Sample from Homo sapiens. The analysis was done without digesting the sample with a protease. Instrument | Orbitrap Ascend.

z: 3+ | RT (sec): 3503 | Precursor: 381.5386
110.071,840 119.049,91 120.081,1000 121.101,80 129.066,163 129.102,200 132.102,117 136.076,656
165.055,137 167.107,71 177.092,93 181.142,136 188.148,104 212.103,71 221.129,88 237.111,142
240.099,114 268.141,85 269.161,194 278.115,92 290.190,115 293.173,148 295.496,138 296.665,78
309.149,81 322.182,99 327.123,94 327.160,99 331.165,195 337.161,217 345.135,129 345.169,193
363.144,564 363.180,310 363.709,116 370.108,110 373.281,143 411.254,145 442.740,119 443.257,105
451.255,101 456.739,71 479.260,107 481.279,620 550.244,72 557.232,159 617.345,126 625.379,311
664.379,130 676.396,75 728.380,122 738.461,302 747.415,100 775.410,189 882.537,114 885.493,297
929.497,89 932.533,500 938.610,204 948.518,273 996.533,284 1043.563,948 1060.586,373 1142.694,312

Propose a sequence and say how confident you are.
EQM[Oxidation]LRSLHL [99%]

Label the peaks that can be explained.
[(110.07, "immonium H"), (132.10, "y1"), (240.10, "b2-H2O"), (269.16, "y2"), (411.25, "y7-CH4SO++"), (443.26, "y7++"), (625.38, "y5"), (738.46, "y6"), (885.49, "y7"), (996.53, "y8-NH3")]

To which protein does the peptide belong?
Unconventional myosin-Id (MYO1D, O94832), residues 213 to 221.